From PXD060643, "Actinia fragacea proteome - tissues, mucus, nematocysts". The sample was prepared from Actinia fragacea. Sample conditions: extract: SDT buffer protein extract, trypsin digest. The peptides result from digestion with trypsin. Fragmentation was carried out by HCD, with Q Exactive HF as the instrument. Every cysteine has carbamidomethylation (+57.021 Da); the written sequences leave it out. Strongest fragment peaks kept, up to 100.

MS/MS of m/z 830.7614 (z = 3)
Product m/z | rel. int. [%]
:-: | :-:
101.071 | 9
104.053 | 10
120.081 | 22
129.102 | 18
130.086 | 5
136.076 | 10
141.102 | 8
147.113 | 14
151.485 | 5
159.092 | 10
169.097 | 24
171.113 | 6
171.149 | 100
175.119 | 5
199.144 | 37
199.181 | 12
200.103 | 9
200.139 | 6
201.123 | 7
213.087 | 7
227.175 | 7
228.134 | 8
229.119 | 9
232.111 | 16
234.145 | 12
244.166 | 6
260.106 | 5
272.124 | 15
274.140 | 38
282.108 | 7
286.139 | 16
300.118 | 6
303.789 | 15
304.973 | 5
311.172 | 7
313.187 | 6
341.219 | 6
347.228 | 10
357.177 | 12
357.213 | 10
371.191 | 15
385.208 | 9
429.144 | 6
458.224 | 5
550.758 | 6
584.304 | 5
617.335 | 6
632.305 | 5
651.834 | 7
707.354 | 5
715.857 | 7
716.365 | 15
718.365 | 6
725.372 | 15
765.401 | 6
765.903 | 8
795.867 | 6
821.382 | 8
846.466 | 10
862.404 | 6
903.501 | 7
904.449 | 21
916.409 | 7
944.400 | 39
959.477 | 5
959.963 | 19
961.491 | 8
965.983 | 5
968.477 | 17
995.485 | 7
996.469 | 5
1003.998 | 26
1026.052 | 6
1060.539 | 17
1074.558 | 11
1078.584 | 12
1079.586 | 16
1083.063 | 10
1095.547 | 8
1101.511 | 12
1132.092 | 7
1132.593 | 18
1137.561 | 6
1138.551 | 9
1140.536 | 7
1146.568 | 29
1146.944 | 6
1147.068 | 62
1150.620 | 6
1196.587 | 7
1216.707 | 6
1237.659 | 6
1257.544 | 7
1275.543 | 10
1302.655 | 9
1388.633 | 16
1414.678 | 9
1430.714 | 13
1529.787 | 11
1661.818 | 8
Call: VVGDLAQFMVQNNLDERDVLSK
Confidence in the match: firm, 99%
Modifications: none
Elemental formula: C107H176N30O36S
Monoisotopic mass: 2489.2584 Da
Mass error: +1.6 ppm
Bonds covered: 15 of 21
Protein match: Pyruvate carboxylase (LOC116302224, A0A6P8IKJ8)
Location: 928-949
Order not shown by the fragments: G3-D4, F8-M9, E16-V19
Peak labels:
a2	171.149
y20(2+)+i	1147.068
b2	199.144
y20(2+)	1146.568
y17(2+)	1003.998
imm. F	120.081
y15(2+)	904.449
y16-NH3(2+)	959.963
y1-H2O	129.102
y16(2+)	968.477
b10	1060.539
int. GDL	286.139
b4	371.191
int. VGD	272.124
y1	147.113
y12	1430.714
y2	234.145
int. GDLA	357.177
b14	1529.787
y9	1074.558
y7	846.466
imm. M	104.053
y3	347.228
imm. Q	101.071
int. VGDL	385.208
b12	1302.655
y13(2+)+i	765.903
b9	961.491
y11(2+)	651.834
y17-NH3(2+)	995.485
y12(2+)	715.857
int. LAQ	313.187
y20-H2O(2+)	1137.561
y13(2+)	765.401
y16-H2O(2+)	959.477
y1-NH3	130.086
y12-NH3(2+)	707.354